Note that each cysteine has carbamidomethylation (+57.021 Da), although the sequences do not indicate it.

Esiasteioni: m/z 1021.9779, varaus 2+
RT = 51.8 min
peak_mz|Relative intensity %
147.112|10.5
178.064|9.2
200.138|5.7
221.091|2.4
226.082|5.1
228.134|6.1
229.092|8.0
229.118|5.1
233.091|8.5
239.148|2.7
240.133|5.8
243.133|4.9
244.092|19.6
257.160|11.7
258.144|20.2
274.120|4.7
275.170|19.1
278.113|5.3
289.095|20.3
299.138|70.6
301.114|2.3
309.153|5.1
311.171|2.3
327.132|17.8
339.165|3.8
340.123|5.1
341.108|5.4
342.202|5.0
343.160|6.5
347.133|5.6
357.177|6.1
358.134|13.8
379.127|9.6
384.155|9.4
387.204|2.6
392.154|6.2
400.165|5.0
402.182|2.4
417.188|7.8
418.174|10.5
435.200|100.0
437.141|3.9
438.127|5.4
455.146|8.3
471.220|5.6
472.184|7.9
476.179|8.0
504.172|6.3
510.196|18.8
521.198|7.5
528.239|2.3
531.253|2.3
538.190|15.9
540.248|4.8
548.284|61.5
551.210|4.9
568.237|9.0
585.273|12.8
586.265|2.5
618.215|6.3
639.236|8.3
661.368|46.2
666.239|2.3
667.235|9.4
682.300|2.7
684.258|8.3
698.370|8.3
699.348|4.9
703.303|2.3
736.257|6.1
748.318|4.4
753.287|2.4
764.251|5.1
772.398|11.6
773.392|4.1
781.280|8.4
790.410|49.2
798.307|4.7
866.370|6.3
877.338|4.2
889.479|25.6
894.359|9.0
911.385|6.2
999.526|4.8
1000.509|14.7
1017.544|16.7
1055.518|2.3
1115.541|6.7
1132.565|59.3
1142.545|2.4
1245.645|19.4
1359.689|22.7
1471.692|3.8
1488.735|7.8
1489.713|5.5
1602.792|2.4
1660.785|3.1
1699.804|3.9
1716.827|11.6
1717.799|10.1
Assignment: YYGGNENIDQVELLCQK, high, 99%
Modifications: only the fixed ones
Matched intensity: 77%
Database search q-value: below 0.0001
Protein's organism: Phaeodactylum tricornutum
Precursor neutral mass: 2041.941 Da
Marked peaks: 147.11 = y1, 200.14 = int. NI-CO, 221.09 = int. YG, 226.08 = int. NE-H2O, 228.13 = int. NI, 229.09 = int. GGN, 229.12 = int. ID, 243.13 = int. EL, 244.09 = int. NE, 257.16 = y2-H2O, 258.14 = y2-NH3, 274.12 = int. LC, 275.17 = y2, 278.11 = int. YGG, 289.10 = int. CQ, 299.14 = a2, 301.11 = int. GNE, 327.13 = b2, 339.17 = int. ENI-H2O, 340.12 = int. NEN-H2O, 342.20 = int. VEL, 343.16 = int. NID, 357.18 = int. ENI, 358.13 = int. NEN, 384.16 = b3, 387.20 = int. LLC, 392.15 = int. YGGN, 402.18 = int. LCQ, 417.19 = y3-H2O, 418.17 = y3-NH3, 435.20 = y3, 471.22 = int. NENI, 531.25 = y4-NH3, 538.19 = b5-NH3, 548.28 = y4, 661.37 = y5, 667.24 = b6-NH3, 684.26 = b6, 772.40 = y6-H2O, 773.39 = y6-NH3, 781.28 = b7-NH3, 790.41 = y6, 798.31 = b7, 889.48 = y7, 894.36 = b8-NH3, 911.39 = b8, 999.53 = y8-H2O, 1000.51 = y8-NH3, 1017.54 = y8, 1115.54 = y9-NH3, 1132.57 = y9, 1245.65 = y10, 1359.69 = y11, 1471.69 = y12-NH3, 1488.74 = y12, 1699.80 = y15-NH3, 1716.83 = y15

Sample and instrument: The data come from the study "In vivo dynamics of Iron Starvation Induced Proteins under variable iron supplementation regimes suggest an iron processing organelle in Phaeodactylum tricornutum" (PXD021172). organism=Phaeodactylum tricornutum. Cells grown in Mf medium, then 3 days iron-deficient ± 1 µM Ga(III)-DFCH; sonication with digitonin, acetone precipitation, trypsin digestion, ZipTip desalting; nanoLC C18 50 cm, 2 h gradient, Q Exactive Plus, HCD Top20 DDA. Sample details: material: cells. Proteins were cut into peptides with trypsin. MS used: Q Exactive Plus.